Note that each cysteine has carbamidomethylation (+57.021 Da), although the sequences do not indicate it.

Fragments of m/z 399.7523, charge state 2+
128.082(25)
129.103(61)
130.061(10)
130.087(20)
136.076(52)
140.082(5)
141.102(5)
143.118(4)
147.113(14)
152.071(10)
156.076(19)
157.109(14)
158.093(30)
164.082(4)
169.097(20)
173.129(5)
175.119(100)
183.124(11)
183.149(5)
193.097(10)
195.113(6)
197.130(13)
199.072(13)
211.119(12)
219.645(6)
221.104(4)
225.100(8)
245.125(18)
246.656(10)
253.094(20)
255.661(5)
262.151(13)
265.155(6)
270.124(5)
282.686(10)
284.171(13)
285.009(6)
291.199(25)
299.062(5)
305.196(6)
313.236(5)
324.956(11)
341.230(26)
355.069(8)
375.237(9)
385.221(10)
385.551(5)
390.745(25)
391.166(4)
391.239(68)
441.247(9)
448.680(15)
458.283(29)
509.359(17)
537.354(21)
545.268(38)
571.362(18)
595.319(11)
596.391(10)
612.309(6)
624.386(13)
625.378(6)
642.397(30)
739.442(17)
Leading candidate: RAIPVSR
Estimated confidence: very strong, 99%
Theoretical neutral mass: 797.4872 Da | Matched intensity: 42% | Backbone bonds with an ion: 6 of 6 | Protein match: Alpha-crystallin A chain (CRYAA, P02489) | Taxon: Homo sapiens | Observed mass: 797.490 Da | Order taken from the database: none
What each peak is: {"157.109": "y1-H2O", "158.093": "y1-NH3", "175.119": "y1", "211.119": "b2-NH3", "219.645": "b4^2+", "245.125": "y2-NH3", "262.151": "y2", "313.236": "a3", "341.230": "b3", "390.745": "prec-H2O^2+", "391.239": "prec-NH3^2+", "441.247": "y4-NH3", "509.359": "a5", "537.354": "b5", "571.362": "y5", "596.391": "a6", "624.386": "b6", "642.397": "y6"}

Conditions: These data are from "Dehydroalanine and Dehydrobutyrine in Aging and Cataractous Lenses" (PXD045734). The sample is from Homo sapiens. Conditions of this sample: material: lens fiber cells; extract: urea-insoluble fraction; lens region: cortex. Protease: trypsin. Fragmentation by HCD; spectra measured on Q Exactive.